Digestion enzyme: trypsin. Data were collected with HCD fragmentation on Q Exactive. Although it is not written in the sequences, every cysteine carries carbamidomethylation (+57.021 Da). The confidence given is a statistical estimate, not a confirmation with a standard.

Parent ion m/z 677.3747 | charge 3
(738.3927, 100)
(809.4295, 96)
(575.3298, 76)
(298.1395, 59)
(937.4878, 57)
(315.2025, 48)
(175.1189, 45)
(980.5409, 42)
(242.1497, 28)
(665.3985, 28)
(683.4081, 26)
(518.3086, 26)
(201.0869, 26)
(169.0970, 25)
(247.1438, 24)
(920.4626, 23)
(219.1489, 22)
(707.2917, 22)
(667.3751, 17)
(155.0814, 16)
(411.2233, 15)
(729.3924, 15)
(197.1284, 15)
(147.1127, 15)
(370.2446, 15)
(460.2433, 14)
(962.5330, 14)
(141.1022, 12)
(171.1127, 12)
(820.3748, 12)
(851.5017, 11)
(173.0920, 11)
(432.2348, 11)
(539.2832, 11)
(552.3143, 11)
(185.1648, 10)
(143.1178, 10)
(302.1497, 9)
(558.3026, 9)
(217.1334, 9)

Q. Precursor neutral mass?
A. 2029.102 Da, calculated as (m/z − 1.00728) × 3.

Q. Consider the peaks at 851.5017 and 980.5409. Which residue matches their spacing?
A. A residue mass of 129.0426, that of glutamate (E), matches the observed gap of 129.0392.

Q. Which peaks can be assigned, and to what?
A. 175.1189: y(1), 518.3086: y(4), 575.3298: y(5), 738.3927: y(6), 809.4295: y(7), 937.4878: y(8), 201.0869: b(2), 683.4081: b(6), 851.5017: b(8), 980.5409: b(9), 558.3026: y(5)-NH3, 920.4626: y(8)-NH3, 552.3143: b(5)-H2O, 665.3985: b(6)-H2O, 962.5330: b(9)-H2O, 173.0920: a(2), 141.1022: int. PA-CO, 155.0814: int. GP, 169.0970: int. PA, 219.1489: int. FV-CO, 242.1497: int. QL, 247.1438: int. FV, 298.1395: int. PAE, 302.1497: int. GPF, 370.2446: int. IKQ, 411.2233: int. LPAE, 539.2832: int. PAEIQ

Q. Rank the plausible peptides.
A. EAIKQLPAEIQAYGPFVR, almost certain, 99%

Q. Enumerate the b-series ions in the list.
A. b2, b6, b8 and b9.

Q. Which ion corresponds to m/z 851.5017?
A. m/z 851.5017 is identified as b(8), representing the first 8 residues (EAIKQLPA), charge 1+.